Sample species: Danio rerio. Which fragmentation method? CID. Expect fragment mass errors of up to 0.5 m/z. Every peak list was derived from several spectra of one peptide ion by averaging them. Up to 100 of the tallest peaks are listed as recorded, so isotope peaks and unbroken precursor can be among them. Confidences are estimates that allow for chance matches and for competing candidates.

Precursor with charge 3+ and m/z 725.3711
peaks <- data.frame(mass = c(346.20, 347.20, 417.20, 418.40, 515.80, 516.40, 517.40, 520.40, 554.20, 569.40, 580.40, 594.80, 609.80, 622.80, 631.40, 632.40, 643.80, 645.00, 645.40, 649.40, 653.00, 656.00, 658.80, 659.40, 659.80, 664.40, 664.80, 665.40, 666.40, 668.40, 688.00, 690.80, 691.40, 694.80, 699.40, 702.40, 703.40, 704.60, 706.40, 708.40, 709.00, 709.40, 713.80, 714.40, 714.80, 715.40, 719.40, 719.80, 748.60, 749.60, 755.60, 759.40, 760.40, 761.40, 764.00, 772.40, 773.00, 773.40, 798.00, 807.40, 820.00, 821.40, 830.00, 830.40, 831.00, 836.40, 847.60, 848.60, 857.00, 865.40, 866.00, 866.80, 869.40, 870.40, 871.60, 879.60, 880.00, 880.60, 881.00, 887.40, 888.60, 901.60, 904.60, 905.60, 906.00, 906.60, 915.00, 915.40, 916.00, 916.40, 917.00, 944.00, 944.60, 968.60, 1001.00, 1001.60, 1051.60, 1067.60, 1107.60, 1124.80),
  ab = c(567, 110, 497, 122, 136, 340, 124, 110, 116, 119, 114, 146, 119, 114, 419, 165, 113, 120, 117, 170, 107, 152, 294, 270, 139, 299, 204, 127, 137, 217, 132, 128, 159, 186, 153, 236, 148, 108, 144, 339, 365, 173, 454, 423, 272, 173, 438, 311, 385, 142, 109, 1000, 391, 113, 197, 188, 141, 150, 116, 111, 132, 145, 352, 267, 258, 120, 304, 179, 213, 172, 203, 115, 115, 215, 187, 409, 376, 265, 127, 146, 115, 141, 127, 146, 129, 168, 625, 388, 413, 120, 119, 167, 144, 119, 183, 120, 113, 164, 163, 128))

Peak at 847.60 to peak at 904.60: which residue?
The spacing comes out at 57.00. That corresponds to glycine (G), residue mass 57.02.

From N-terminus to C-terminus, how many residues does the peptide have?
Residue count: 21.

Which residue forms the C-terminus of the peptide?
Arginine (R)

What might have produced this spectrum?
#1 LDHAVLVVGYGYQGADVAGNR	very high

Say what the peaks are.
346.20 y3
417.20 y4
418.40 y4+i
516.40 y5
517.40 y5+i
631.40 y6
632.40 y6+i
649.40 b6
664.40 y13²⁺
702.40 y7
708.40 b13²⁺
713.80 y14²⁺
719.40 precursor-H2O³⁺
748.60 b7
749.60 b7+i
759.40 y8
760.40 y8+i
820.00 y16²⁺
830.00 b16²⁺
847.60 b8
848.60 b8+i
879.60 b17²⁺
904.60 b9
915.00 b18²⁺
1067.60 b10
1107.60 y11

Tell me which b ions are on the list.
b6, b7, b8, b9, b10, b13, b16, b17 and b18.

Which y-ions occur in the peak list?
y3, y4, y5, y6, y7, y8, y11, y13, y14 and y16.